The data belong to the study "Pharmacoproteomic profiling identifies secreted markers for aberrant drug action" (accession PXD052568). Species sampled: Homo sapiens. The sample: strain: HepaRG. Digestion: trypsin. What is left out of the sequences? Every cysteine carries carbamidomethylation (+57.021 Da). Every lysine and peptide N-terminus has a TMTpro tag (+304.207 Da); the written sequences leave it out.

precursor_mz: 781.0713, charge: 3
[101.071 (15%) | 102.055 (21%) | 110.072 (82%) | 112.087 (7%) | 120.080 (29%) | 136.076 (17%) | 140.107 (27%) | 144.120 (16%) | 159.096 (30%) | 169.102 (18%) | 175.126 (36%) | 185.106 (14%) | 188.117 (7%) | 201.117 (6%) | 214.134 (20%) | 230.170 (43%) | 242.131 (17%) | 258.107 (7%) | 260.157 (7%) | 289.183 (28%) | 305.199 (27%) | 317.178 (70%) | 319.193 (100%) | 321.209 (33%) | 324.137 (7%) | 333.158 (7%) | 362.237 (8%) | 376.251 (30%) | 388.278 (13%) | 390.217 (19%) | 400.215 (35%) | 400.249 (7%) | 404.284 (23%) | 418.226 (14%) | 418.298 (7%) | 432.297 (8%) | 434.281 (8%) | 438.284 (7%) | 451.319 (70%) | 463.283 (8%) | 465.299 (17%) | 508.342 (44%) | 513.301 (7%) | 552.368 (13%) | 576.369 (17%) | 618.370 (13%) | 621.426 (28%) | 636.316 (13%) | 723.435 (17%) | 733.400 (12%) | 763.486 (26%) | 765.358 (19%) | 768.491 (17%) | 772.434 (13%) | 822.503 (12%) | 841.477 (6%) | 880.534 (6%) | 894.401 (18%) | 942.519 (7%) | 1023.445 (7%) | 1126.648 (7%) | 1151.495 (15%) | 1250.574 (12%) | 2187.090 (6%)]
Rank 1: ESN[Deamidated]EEEQVWHFLGK, 95%
Precursor mass error: +1.6 ppm; Cleavages seen: 10 of 13; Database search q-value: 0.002
Peak assignments:
110.07 imm(H)
451.32 y1+
508.34 y2+
120.08 imm(F)
621.43 y3+
102.06 imm(E)
765.36 b4+
894.40 b5+
768.49 y4+
1151.50 b7+
101.07 imm(Q)
636.32 b3+
1250.57 b8+
1023.45 b6+